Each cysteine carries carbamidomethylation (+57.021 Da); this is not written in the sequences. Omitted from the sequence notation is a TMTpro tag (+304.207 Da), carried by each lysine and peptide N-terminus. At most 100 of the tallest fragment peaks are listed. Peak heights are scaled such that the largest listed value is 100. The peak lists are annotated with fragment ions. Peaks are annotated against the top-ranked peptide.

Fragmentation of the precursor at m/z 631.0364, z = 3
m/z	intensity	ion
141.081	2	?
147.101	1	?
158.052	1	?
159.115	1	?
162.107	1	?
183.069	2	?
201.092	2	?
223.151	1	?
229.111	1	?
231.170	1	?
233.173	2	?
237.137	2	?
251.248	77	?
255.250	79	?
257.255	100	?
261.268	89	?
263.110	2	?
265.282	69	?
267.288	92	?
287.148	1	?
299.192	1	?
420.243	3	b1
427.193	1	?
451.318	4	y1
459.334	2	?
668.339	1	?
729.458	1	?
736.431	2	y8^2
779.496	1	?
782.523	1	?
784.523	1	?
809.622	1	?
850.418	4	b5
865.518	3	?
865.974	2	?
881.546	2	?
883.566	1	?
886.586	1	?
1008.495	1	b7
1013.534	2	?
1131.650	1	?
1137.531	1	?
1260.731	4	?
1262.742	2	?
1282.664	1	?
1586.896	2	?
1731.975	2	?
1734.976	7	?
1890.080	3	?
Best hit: DSVEDTGKK
ID confidence: 0.90
Mods: only the fixed ones; Theoretical neutral mass: 1890.0880 Da; Error: -0.3 ppm; Backbone bonds with an ion: 4 of 8; Observed mass: 1890.087 Da; Order not shown by the fragments: S2-D5, T6-G7

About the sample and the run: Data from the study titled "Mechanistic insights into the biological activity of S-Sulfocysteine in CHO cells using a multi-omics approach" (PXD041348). The sample is from Cricetulus griseus. Experimental condition: run type: fraction series; strain: CHO-K1 GS; material: cells; extract: tryptic peptides, high pH reversed-phase fraction; fraction: fraction 2. Proteins were proteolysed with trypsin. Data were collected on timsTOF Pro.